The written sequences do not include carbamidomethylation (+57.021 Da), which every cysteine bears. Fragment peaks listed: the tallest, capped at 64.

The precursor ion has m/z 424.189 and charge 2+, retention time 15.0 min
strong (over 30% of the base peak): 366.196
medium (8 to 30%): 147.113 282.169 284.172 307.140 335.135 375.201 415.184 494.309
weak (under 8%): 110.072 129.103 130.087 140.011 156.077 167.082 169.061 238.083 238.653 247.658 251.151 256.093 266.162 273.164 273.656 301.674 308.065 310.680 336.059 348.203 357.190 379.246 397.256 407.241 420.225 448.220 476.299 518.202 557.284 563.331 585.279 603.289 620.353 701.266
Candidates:
#1 EGS[Phospho]PLHK | high, 99%
Elemental formula: C33H55N10O14P; Explained intensity: 44%; Cleavages seen: 4 of 6; Source protein: CAP-Gly domain-containing linker protein 2 (CLIP2, Q9UDT6); Position in protein: 40-46
Fragment assignments:
* 110.072 = H immonium
* 129.103 = y1-H2O
* 130.087 = y1-NH3
* 147.113 = y1
* 169.061 = b2-H2O
* 247.658 = y4^2+
* 256.093 = b3-H3PO4
* 266.162 = y2-H2O
* 282.169 = y5-H3PO4^2+
* 284.172 = y2
* 310.680 = y6-H3PO4^2+
* 336.059 = b3-H2O
* 348.203 = PLH internal
* 375.201 = p-H3PO4^2+
* 379.246 = y3-H2O
* 397.256 = y3
* 415.184 = p-H2O^2+
* 476.299 = y4-H2O
* 494.309 = y4
* 563.331 = y5-H3PO4
* 603.289 = b6-H3PO4
* 620.353 = y6-H3PO4
* 701.266 = b6

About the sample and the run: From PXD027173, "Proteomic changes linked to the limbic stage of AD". In terms of species, the sample is from Homo sapiens. Recorded for this sample: material: brain tissue, hippocampal formation; clinical group: Alzheimer's disease (Braak stage III-IV); extract: Fe(III)-IMAC phosphopeptide enrichment. Proteolysis was carried out with trypsin. Mass spectrometer: Q Exactive HF. Fragmentation method: HCD.